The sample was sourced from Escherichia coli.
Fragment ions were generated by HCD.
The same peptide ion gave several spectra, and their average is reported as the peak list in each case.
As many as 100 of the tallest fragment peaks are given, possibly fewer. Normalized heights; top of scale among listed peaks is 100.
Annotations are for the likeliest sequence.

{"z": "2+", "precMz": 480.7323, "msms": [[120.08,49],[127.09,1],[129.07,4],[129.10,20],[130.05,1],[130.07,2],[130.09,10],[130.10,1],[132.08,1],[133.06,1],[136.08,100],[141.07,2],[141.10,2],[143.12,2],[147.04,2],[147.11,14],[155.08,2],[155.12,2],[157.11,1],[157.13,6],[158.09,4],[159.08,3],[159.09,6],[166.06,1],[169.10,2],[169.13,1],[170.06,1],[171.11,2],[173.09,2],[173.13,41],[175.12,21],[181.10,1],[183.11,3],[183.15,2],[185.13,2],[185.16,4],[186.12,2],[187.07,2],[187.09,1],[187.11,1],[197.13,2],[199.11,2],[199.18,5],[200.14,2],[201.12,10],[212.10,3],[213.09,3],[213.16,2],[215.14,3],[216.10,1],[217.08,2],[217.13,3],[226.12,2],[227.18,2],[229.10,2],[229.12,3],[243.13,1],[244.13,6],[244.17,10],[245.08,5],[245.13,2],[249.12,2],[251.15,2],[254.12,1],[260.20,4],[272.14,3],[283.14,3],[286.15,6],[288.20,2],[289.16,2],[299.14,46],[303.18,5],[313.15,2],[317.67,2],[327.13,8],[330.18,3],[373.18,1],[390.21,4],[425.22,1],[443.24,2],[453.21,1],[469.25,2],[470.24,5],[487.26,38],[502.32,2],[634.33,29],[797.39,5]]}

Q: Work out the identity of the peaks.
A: 175.12 y1, 289.16 y2, 390.21 y3, 487.26 y4, 244.13 y4++, 634.33 y5, 317.67 y5++, 797.39 y6, 327.13 b2, 157.11 y1-H2O, 158.09 y1-NH3, 272.14 y2-NH3, 373.18 y3-NH3, 469.25 y4-H2O, 470.24 y4-NH3, 299.14 a2, 171.11 int. PT-CO, 181.10 int. PT-H2O, 199.11 int. PT, 216.10 int. TN, 217.13 int. FP-CO, 245.13 int. FP, 313.15 int. PTN, 120.08 immonium F, 136.08 immonium Y

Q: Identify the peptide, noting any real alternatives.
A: YYFPTNR
Match confidence: 0.99
Next best: n/a

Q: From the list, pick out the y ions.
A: y1, y2, y3, y4, y5 and y6.